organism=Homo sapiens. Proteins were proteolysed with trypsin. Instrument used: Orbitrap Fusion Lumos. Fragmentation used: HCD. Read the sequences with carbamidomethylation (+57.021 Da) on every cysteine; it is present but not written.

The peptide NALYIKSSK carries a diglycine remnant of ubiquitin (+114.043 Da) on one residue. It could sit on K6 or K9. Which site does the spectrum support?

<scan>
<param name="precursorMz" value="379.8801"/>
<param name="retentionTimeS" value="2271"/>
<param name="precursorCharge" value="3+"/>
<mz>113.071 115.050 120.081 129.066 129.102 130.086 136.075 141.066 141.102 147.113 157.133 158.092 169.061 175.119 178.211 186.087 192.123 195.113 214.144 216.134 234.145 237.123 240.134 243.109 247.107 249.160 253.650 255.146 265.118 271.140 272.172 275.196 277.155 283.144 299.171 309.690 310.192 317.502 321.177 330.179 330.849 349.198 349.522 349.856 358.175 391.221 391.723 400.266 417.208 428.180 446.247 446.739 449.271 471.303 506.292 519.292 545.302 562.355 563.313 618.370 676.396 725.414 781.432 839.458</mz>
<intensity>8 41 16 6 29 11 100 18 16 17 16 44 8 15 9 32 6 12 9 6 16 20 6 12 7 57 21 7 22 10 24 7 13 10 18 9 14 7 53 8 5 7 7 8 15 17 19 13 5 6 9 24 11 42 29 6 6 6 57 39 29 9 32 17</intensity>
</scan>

NALYIK(gg)SSK, with K6 as the site. With the modification on K6 there is a fit to y1 at 147.113, y2 at 234.145 and y3 at 321.177; with it on K9 there is not.

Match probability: 0.99
Fragment ions: 147.113 y1, 234.145 y2, 321.177 y3, 563.313 y4, 676.396 y5, 839.458 y6, 186.087 b2, 299.171 b3, 129.102 y1-H2O, 130.086 y1-NH3, 216.134 y2-H2O, 545.302 y4-H2O, 169.061 b2-NH3, 158.092 a2, 417.208 int(K(gg)SS), 519.292 int(YIK(gg)), 136.075 imm. Y